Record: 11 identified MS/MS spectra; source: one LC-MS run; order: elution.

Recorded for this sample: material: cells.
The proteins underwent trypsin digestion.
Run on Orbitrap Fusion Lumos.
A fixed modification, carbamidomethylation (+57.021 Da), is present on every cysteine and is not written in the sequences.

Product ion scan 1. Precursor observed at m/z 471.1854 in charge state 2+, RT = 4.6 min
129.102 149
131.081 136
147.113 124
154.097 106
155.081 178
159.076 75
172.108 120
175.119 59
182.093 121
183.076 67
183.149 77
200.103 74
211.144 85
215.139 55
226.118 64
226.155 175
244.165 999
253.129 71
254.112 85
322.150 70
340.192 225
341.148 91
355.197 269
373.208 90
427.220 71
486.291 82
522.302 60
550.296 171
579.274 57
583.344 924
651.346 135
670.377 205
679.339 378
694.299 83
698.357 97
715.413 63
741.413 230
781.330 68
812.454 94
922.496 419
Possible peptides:
* CSDCLMR - 90%
Share of listed intensity explained: 4%
Bonds covered: 4 of 6
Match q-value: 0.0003
Order not fixed by the main ion series: C4-M6
Peak assignments:
- 175.119: y_1
- 579.274: y_4
- 694.299: y_5
- 781.330: y_6

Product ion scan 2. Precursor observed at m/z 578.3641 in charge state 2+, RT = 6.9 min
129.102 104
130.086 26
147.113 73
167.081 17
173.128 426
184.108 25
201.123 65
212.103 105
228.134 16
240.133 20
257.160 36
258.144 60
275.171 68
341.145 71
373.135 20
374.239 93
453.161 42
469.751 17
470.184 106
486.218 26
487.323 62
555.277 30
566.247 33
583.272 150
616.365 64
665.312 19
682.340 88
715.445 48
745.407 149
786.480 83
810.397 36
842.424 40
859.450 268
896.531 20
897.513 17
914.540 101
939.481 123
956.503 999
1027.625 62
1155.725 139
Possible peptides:
* KLQAGSIAIVR - 90%
Share of listed intensity explained: 13%
Bonds covered: 4 of 10
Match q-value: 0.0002
Order not fixed by the main ion series: G5-R11
Peak assignments:
- 257.160: y_2-NH3
- 715.445: y_7
- 786.480: y_8
- 896.531: y_9-H2O
- 897.513: y_9-NH3
- 914.540: y_9
- 1027.625: y_10
- 1155.725: parent

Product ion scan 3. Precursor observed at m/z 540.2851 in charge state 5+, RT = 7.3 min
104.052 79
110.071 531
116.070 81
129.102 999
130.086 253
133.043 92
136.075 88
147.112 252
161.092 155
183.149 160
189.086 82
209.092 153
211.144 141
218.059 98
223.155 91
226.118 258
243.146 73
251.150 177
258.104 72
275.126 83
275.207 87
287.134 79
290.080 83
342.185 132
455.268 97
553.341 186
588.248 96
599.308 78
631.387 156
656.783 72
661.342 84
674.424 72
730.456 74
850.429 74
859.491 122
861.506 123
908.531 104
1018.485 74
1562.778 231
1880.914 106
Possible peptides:
* TSNKPLMIIHHLDECPHSQALKK - 90%
Share of listed intensity explained: 56%
Bonds covered: 8 of 22
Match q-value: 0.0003
Order not fixed by the main ion series: T1-S2, N3-I9, H11-D13, E14-C15, P16-H17, S18-L21
Peak assignments:
- 104.052: M immonium
- 110.071: H immonium
- 129.102: y_1-H2O
- 130.086: y_1-NH3
- 133.043: C(cam) immonium
- 147.112: y_1
- 161.092: a_2
- 189.086: b_2
- 275.207: y_2
- 287.134: int SQA
- 342.185: int PLM
- 455.268: int PLMI
- 599.308: y_10^2
- 674.424: y_6
- 850.429: y_14^2
- 908.531: y_8
- 1562.778: y_13

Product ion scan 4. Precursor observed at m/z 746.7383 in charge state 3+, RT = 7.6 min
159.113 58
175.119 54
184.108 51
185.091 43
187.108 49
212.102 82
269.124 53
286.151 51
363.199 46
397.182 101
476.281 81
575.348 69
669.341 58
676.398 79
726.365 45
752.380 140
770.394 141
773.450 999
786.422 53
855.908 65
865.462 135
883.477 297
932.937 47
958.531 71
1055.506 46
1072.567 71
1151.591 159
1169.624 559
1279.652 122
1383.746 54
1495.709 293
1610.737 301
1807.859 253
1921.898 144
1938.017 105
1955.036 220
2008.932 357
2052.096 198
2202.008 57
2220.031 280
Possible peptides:
* VSPPLSHHTLPNGQPTVLTSR - 99%
Share of listed intensity explained: 51%
Bonds covered: 13 of 20
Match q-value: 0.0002
Order not fixed by the main ion series: V1-S2, P4-H8, T9-L10, T19-S20
Peak assignments:
- 159.113: a_2
- 175.119: y_1
- 184.108: int PN-CO
- 185.091: int SP
- 187.108: b_2
- 212.102: int PN
- 269.124: int PNG
- 363.199: y_3
- 397.182: int PNGQ
- 476.281: y_4
- 575.348: y_5
- 669.341: b_13^2
- 676.398: y_6
- 773.450: y_7
- 958.531: y_9
- 1072.567: y_10
- 1169.624: y_11
- 1383.746: y_13
- 1938.017: y_18-NH3
- 1955.036: y_18
- 2052.096: y_19

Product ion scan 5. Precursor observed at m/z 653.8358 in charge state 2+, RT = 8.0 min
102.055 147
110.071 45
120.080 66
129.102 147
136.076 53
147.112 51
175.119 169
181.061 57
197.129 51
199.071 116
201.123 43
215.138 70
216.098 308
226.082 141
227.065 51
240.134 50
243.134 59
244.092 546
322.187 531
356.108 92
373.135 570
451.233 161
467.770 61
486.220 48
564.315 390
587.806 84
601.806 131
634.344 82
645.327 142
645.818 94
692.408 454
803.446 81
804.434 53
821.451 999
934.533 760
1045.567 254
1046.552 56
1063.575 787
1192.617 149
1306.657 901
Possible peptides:
* NEEIEKLEFR - 99%
Share of listed intensity explained: 89%
Bonds covered: 9 of 9
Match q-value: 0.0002
Order not fixed by the main ion series: none
Peak assignments:
- 102.055: E immonium
- 120.080: F immonium
- 175.119: y_1
- 215.138: int EI-CO
- 216.098: a_2
- 226.082: b_2-H2O
- 227.065: b_2-NH3
- 243.134: int EI
- 244.092: b_2
- 322.187: y_2
- 356.108: b_3-NH3
- 373.135: b_3
- 451.233: y_3
- 467.770: y_7^2
- 486.220: b_4
- 564.315: y_4
- 587.806: y_9-H2O^2
- 645.327: parent-NH3^2
- 692.408: y_5
- 803.446: y_6-H2O
- 821.451: y_6
- 934.533: y_7
- 1045.567: y_8-H2O
- 1046.552: y_8-NH3
- 1063.575: y_8
- 1192.617: y_9
- 1306.657: parent

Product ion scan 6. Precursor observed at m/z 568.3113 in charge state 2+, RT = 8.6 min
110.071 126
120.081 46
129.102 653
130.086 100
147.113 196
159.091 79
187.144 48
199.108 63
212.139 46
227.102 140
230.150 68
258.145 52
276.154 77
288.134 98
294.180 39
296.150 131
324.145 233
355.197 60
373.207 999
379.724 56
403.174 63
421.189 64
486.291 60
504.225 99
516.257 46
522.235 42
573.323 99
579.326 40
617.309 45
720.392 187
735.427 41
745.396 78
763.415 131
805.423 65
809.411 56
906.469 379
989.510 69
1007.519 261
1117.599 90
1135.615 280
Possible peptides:
* KTWFSIPEK - 99%
Share of listed intensity explained: 80%
Bonds covered: 8 of 8
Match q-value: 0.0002
Order not fixed by the main ion series: none
Peak assignments:
- 120.081: F immonium
- 129.102: y_1-H2O
- 130.086: y_1-NH3
- 147.113: y_1
- 159.091: W immonium
- 199.108: int PE-CO
- 212.139: b_2-H2O
- 227.102: int PE
- 230.150: b_2
- 258.145: y_2-H2O
- 276.154: y_2
- 288.134: int TW
- 355.197: y_3-H2O
- 373.207: y_3
- 403.174: int WFS-H2O
- 421.189: int WFS
- 486.291: y_4
- 522.235: int TWFS
- 573.323: y_5
- 720.392: y_6
- 745.396: b_6-H2O
- 763.415: b_6
- 906.469: y_7
- 989.510: b_8
- 1007.519: y_8
- 1135.615: parent

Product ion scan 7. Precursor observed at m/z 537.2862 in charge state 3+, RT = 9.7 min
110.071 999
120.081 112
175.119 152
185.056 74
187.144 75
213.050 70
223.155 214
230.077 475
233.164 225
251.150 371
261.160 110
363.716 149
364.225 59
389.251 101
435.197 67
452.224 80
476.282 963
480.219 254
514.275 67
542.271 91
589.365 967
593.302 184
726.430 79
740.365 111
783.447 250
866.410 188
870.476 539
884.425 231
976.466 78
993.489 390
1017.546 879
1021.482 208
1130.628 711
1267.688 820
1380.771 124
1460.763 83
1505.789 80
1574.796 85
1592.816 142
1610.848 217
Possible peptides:
* DNLHLFSGHLSTLR - 99%
Share of listed intensity explained: 90%
Bonds covered: 11 of 13
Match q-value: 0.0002
Order not fixed by the main ion series: D1-N2, T12-L13
Peak assignments:
- 110.071: H immonium
- 120.081: F immonium
- 175.119: y_1
- 213.050: b_2-NH3
- 223.155: int LH-CO
- 230.077: b_2
- 233.164: int LF-CO
- 251.150: int LH
- 261.160: int LF
- 363.716: y_6^2
- 389.251: y_3
- 452.224: a_4
- 476.282: y_4
- 480.219: b_4
- 589.365: y_5
- 593.302: b_5
- 726.430: y_6
- 740.365: b_6
- 783.447: y_7
- 866.410: b_8-H2O
- 870.476: y_8
- 884.425: b_8
- 993.489: a_9
- 1017.546: y_9
- 1021.482: b_9
- 1130.628: y_10
- 1267.688: y_11
- 1380.771: y_12

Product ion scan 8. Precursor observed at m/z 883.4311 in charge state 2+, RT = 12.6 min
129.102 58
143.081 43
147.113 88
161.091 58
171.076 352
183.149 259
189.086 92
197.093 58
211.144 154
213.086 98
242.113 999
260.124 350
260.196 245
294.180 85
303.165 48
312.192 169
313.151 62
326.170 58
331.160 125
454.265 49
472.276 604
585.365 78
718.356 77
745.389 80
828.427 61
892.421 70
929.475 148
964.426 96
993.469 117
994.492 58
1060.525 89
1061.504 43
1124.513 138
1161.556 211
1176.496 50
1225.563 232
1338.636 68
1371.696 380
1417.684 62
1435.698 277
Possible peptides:
* STAAPLTMTM(ox)CLPDLK - 98%
Share of listed intensity explained: 94%
Bonds covered: 13 of 15
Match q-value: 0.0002
Order not fixed by the main ion series: S1-T2, P13-D14
Peak assignments:
- 129.102: y_1-H2O
- 143.081: int AA
- 147.113: y_1
- 161.091: a_2
- 171.076: b_2-H2O
- 183.149: int PL-CO
- 189.086: b_2
- 211.144: int PL
- 213.086: int PD
- 242.113: b_3-H2O
- 260.124: b_3
- 260.196: y_2
- 294.180: int PLT-H2O
- 303.165: a_4
- 312.192: int PLT
- 313.151: b_4-H2O
- 326.170: int LPD
- 331.160: b_4
- 454.265: y_4-H2O
- 472.276: y_4
- 585.365: y_5
- 718.356: y_12^2
- 745.389: y_6
- 828.427: y_7-CH4SO
- 892.421: y_7
- 929.475: y_8-CH4SO
- 993.469: y_8
- 1124.513: y_9
- 1161.556: y_10-CH4SO
- 1225.563: y_10
- 1338.636: y_11
- 1371.696: y_12-CH4SO
- 1417.684: y_12-H2O
- 1435.698: y_12

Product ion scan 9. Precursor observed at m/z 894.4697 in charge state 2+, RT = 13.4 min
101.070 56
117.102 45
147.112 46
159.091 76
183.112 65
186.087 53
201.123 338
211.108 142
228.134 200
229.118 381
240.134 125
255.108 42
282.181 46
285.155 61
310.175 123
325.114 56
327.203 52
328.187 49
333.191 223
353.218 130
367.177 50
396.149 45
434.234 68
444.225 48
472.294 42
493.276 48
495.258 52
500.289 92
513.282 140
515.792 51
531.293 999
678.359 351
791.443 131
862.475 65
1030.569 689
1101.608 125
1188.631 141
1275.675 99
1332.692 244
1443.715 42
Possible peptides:
* EVVQGSSAPAALFPTWK - 99%
Share of listed intensity explained: 92%
Bonds covered: 14 of 16
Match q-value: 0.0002
Order not fixed by the main ion series: E1-V2, P9-A10
Peak assignments:
- 101.070: Q immonium
- 147.112: y_1
- 159.091: W immonium
- 186.087: int QG
- 201.123: a_2
- 211.108: b_2-H2O
- 228.134: int VQ
- 229.118: b_2
- 240.134: int APA
- 285.155: int VQG
- 310.175: b_3-H2O
- 327.203: int VVQ
- 328.187: b_3
- 333.191: y_2
- 353.218: int PAAL
- 434.234: y_3
- 495.258: b_5-H2O
- 500.289: int PAALF
- 513.282: y_4-H2O
- 515.792: y_9^2
- 531.293: y_4
- 678.359: y_5
- 791.443: y_6
- 862.475: y_7
- 1030.569: y_9
- 1101.608: y_10
- 1188.631: y_11
- 1275.675: y_12
- 1332.692: y_13
- 1443.715: y_14-NH3

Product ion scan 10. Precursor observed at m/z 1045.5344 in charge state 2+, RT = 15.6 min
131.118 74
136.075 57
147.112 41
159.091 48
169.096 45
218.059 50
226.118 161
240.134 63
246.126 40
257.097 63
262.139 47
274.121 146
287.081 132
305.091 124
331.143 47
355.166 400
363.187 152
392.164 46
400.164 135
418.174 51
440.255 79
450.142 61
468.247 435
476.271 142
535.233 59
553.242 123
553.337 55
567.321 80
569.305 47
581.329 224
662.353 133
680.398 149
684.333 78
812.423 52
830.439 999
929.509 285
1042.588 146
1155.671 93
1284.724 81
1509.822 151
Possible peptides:
* LCGSYPQELIVPAWITDK - 99%
Share of listed intensity explained: 80%
Bonds covered: 14 of 17
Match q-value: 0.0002
Order not fixed by the main ion series: L1-C2, P6-Q7, P12-A13
Peak assignments:
- 136.075: Y immonium
- 147.112: y_1
- 159.091: W immonium
- 169.096: int PA
- 218.059: int CG
- 226.118: int PQ
- 246.126: a_2
- 262.139: y_2
- 274.121: b_2
- 287.081: int CGS-H2O
- 305.091: int CGS
- 331.143: b_3
- 363.187: y_3
- 400.164: b_4-H2O
- 418.174: b_4
- 468.247: int PQEL
- 476.271: y_4
- 569.305: int PAWIT
- 581.329: int PQELI
- 662.353: y_5
- 680.398: int PQELIV
- 684.333: int PAWITD
- 812.423: y_7-H2O
- 830.439: y_7
- 929.509: y_8
- 1042.588: y_9
- 1155.671: y_10
- 1284.724: y_11
- 1509.822: y_13

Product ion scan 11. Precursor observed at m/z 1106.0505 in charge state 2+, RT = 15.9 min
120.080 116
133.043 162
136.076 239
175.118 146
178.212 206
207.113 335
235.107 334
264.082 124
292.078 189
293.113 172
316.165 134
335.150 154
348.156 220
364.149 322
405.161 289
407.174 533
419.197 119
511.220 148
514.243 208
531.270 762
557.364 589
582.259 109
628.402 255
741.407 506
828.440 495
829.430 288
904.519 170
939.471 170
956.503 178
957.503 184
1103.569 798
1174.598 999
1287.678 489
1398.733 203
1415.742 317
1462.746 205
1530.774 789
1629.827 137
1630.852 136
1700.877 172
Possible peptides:
* AYEFAVDQLAFQSPLPVCR - 99%
Share of listed intensity explained: 73%
Bonds covered: 15 of 18
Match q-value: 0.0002
Order not fixed by the main ion series: A1-Y2, P14-L15, P16-V17
Peak assignments:
- 120.080: F immonium
- 133.043: C(cam) immonium
- 136.076: Y immonium
- 175.118: y_1
- 207.113: a_2
- 235.107: b_2
- 293.113: int YE
- 335.150: y_2
- 348.156: int EFA
- 364.149: b_3
- 511.220: b_4
- 514.243: y_4-NH3
- 531.270: y_4
- 582.259: b_5
- 741.407: y_6
- 828.440: y_7
- 939.471: y_8-NH3
- 956.503: y_8
- 957.503: y_8 isotope
- 1103.569: y_9
- 1174.598: y_10
- 1287.678: y_11
- 1398.733: y_12-NH3
- 1415.742: y_12
- 1530.774: y_13
- 1629.827: y_14
- 1700.877: y_15